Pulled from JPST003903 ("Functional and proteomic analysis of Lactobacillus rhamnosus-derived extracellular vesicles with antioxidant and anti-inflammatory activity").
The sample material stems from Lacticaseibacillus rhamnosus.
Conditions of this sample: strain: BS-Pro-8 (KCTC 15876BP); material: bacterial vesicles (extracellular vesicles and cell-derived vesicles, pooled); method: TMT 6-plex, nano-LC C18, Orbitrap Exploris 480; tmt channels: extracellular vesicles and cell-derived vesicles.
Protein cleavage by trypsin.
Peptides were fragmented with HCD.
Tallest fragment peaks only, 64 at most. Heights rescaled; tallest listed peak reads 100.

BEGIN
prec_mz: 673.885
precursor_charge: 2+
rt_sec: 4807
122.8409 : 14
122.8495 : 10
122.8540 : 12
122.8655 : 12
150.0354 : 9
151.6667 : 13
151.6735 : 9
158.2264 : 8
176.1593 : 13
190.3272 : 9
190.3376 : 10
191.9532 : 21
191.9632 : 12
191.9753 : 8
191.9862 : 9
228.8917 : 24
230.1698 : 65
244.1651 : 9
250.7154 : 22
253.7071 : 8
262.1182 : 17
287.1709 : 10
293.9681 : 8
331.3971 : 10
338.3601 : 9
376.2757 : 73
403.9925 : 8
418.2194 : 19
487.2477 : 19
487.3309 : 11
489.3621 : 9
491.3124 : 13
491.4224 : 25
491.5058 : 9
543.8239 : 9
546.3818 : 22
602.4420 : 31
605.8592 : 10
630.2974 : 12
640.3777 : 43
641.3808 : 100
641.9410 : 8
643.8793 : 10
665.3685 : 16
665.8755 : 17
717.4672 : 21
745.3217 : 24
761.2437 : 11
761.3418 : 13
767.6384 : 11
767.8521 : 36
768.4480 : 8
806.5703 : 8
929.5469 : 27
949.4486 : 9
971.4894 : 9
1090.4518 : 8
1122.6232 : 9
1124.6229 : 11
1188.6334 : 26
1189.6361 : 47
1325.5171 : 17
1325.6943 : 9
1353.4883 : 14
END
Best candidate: NFRPDDLIK[TMT6plex]
Confidence: very strong
Other contenders: none
Monoisotopic mass: 1345.7557 Da
Share of listed intensity explained: 30%
Backbone bonds with an ion: 6 of 8
Observed mass: 1345.755 Da
Explained peaks:
376.2757  y1
230.1698  intact tag
602.4420  y3
929.5469  y6
745.3217  b6
717.4672  y4
418.2194  b3
665.8755  precursor-NH3++ 13C
262.1182  b2
665.3685  precursor-NH3++
630.2974  b5
971.4894  b8
489.3621  y2